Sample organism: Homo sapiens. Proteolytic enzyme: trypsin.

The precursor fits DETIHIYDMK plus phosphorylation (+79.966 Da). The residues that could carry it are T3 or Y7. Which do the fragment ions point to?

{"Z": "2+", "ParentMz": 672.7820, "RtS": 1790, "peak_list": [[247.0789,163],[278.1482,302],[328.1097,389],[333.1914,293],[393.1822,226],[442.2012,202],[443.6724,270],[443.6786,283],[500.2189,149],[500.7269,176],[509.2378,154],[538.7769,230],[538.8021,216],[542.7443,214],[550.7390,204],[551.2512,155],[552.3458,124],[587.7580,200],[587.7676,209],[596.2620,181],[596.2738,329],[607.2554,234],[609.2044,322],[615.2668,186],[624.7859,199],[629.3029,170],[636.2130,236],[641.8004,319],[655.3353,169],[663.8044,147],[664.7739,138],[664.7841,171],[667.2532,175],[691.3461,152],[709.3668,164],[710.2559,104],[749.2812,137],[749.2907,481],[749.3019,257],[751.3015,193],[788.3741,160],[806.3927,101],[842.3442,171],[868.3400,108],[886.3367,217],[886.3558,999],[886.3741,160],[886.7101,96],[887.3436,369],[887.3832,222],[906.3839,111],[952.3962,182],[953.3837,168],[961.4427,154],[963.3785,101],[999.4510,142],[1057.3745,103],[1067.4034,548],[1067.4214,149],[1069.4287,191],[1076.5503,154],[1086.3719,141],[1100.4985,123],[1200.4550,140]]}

It sits on Y7: DETIHIY[Phospho]DMK. y6(2+) at 443.6786, y5 at 749.2907 and y6 at 886.3558 will fit Y7 but will not fit T3.

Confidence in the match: almost certain, 99%
Peak assignments: 278.15 = y2, 328.11 = b3-18, 393.18 = y3, 443.68 = y6(2+), 500.22 = y7(2+), 550.74 = y8(2+), 596.26 = b5, 609.20 = int(HIY[Phospho]D), 615.27 = y9(2+), 636.21 = y4, 691.35 = b6-18, 749.29 = y5, 868.34 = y6-18, 886.36 = y6, 952.40 = b7, 999.45 = y7, 1067.40 = b8, 1100.50 = y8